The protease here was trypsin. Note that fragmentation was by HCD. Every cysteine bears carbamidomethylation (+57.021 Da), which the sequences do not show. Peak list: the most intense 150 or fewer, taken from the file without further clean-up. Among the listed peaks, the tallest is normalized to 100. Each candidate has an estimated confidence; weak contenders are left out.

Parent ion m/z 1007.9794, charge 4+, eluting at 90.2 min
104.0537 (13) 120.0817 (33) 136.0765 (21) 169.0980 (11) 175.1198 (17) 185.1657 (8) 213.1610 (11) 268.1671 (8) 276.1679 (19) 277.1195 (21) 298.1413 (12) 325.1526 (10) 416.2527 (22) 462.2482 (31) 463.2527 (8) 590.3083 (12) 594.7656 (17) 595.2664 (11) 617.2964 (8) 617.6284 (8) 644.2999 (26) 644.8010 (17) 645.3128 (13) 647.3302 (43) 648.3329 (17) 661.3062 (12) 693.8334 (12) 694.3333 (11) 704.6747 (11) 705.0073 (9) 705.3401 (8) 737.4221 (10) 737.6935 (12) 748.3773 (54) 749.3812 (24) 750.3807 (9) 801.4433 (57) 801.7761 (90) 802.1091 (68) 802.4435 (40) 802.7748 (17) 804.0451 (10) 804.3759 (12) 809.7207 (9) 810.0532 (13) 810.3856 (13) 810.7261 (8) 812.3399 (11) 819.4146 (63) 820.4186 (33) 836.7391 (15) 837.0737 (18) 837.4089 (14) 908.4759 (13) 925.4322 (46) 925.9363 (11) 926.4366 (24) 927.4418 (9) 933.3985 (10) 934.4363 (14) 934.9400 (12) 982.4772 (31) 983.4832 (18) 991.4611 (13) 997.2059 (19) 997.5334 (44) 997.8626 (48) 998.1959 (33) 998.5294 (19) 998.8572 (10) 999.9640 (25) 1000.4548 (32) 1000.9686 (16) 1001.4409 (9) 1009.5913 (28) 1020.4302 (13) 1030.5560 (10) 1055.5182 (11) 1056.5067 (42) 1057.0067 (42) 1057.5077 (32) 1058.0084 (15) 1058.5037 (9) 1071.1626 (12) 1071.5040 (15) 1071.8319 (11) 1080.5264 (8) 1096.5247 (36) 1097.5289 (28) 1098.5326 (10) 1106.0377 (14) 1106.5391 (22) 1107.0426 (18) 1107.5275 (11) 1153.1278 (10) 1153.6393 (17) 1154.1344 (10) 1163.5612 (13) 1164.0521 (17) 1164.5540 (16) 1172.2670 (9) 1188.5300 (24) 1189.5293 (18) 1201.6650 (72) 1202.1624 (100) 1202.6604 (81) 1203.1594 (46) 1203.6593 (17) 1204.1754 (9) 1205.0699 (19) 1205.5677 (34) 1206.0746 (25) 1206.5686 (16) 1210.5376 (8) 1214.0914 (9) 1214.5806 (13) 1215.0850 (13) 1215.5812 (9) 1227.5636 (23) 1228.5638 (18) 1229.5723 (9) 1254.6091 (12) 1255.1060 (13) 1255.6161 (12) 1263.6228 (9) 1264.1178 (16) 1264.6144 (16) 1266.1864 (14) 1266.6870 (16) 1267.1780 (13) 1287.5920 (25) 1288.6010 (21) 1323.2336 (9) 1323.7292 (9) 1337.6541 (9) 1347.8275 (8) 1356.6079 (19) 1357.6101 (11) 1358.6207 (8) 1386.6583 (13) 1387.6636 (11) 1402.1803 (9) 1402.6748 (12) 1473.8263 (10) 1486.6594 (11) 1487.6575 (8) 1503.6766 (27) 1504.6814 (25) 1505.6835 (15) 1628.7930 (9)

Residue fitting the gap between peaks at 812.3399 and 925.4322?
A gap of 113.0923 fits leucine or isoleucine (L/I), residue mass 113.0841.

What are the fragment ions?
104.0537 Imm-M; 120.0817 Imm-F; 136.0765 Imm-Y; 175.1198 y1; 185.1657 int LV-CO; 213.1610 int LV; 276.1679 y2; 277.1195 int FE; 462.2482 y3; 463.2527 y3 isotope; 590.3083 y4; 647.3302 y5; 648.3329 y5 isotope; 704.6747 b20+++; 705.0073 b20+++ isotope; 705.3401 b20+++ 2nd isotope; 737.6935 b21+++; 748.3773 y6; 749.3812 y6 isotope; 750.3807 y6 2nd isotope; 809.7207 b23+++; 810.0532 b23+++ isotope; 810.3856 b23+++ 2nd isotope; 810.7261 b23+++ 3rd isotope; 812.3399 b7; 819.4146 y7; 820.4186 y7 isotope; 925.4322 b8; 926.4366 b8 isotope; 927.4418 b8 2nd isotope; 934.4363 b18++; 934.9400 b18++ isotope; 982.4772 y8; 983.4832 y8 isotope; 999.9640 b19++; 1056.5067 b20++; 1057.0067 b20++ isotope; 1057.5077 b20++ 2nd isotope; 1058.0084 b20++ 3rd isotope; 1096.5247 y9; 1097.5289 y9 isotope; 1098.5326 y9 2nd isotope; 1106.0377 b21++; 1106.5391 b21++ isotope; 1107.0426 b21++ 2nd isotope; 1163.5612 b22++; 1205.0699 b23-H2O++; 1205.5677 b23-NH3++; 1206.0746 b23-NH3++ isotope; 1206.5686 b23-NH3++ 2nd isotope; 1210.5376 y10-NH3; 1227.5636 y10; 1228.5638 y10 isotope; 1229.5723 y10 2nd isotope; 1254.6091 b24-H2O++; 1255.1060 b24-H2O++ isotope; 1255.6161 b24-H2O++ 2nd isotope; 1263.6228 b24++; 1264.1178 b24++ isotope; 1264.6144 b24++ 2nd isotope; 1356.6079 y11; 1357.6101 y11 isotope; 1358.6207 y11 2nd isotope; 1486.6594 y12-NH3; 1487.6575 y12-NH3 isotope; 1503.6766 y12; 1504.6814 y12 isotope; 1505.6835 y12 2nd isotope

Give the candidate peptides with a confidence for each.
LSEHTEDLPKADGQGSTTMLVDTVFEMNYATGQWTR
Match confidence: confident
Probably mixed in: AFGPSETNESPAVVLEPPVVSMEVSEPHILETLKPATK [z=4] - 416.2527 y4; 933.3985 b9; 1020.4302 b10; 1188.5300 b12; 1287.5920 b13; 1386.6583 b14; 1628.7930 b16